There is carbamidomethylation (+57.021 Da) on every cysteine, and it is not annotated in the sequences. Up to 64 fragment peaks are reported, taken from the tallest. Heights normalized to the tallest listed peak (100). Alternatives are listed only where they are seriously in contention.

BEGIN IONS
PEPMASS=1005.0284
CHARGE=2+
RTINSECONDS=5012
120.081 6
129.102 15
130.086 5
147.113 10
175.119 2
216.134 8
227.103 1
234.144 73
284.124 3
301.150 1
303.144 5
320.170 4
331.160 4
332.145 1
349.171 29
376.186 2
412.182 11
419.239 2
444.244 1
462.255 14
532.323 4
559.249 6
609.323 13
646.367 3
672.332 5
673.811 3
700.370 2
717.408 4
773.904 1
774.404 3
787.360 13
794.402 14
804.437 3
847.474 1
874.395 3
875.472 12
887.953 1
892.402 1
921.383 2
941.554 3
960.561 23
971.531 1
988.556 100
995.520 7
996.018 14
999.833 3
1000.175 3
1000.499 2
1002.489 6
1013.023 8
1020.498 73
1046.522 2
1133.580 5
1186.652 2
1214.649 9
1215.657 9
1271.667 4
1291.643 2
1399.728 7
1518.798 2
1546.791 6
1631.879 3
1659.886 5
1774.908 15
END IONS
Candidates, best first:
* YRVLNASAIPEGQFIDSK via the M+1 peak, 90%
Mods: none
Monoisotopic mass: 2007.0425 Da
Precursor neutral mass: 2008.042 Da (M+1 peak)
Peaks accounted for: 120.08 [imm. F]; 129.10 [y1-H2O]; 130.09 [y1-NH3]; 147.11 [y1]; 216.13 [y2-H2O]; 227.10 [int PE]; 234.14 [y2]; 284.12 [int PEG]; 303.14 [b2-NH3]; 320.17 [b2]; 331.16 [y3-H2O]; 332.15 [y3-NH3]; 349.17 [y3]; 376.19 [int FID]; 412.18 [int PEGQ]; 419.24 [b3]; 444.24 [y4-H2O]; 462.26 [y4]; 532.32 [b4]; 559.25 [int PEGQF]; 609.32 [y5]; 646.37 [b5]; 672.33 [int PEGQFI]; 700.37 [b13^2]; 717.41 [b6]; 773.90 [b14^2]; 774.40 [b14^2 M+1]; 794.40 [y7]; 804.44 [b7]; 847.47 [a8]; 875.47 [b8]; 887.95 [b16^2]; 960.56 [a9]; 971.53 [b9-NH3]; 988.56 [b9]; 995.52 [p-H2O^2]; 996.02 [p-NH3^2]; 1002.49 [y9-H2O]; 1020.50 [y9]; 1133.58 [y10]; 1186.65 [a11]; 1214.65 [b11]; 1215.66 [b11 M+1]; 1271.67 [b12]; 1291.64 [y12]; 1399.73 [b13]; 1518.80 [a14]; 1546.79 [b14]; 1631.88 [a15]; 1659.89 [b15]; 1774.91 [b16]

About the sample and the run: Taxon: Homo sapiens. Recorded for this sample: method: strong cation exchange fractionation; extract: strong cation exchange peptide fraction; fraction: SCX fraction X. Cleaved with trypsin. Peptide fragmentation: HCD.